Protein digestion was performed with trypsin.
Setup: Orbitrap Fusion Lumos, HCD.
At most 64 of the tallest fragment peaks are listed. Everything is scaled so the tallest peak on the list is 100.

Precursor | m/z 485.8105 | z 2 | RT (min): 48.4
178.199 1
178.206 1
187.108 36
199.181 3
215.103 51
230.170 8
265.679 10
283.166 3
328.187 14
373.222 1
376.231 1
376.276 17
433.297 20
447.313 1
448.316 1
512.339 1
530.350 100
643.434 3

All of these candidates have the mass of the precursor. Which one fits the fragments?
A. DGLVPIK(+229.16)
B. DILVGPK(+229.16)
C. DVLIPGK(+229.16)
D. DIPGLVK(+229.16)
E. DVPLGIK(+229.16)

C = DVLIPGK(+229.16). Tally of matched b and y ions: 1 for A, 2 for B, 6 for C, 1 for D and 2 for E.

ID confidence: almost certain
Fragment annotation: 187.108 is a2; 215.103 is b2; 230.170 is whole tag; 328.187 is b3; 376.276 is y1; 433.297 is y2; 512.339 is y3-H2O; 530.350 is y3; 643.434 is y4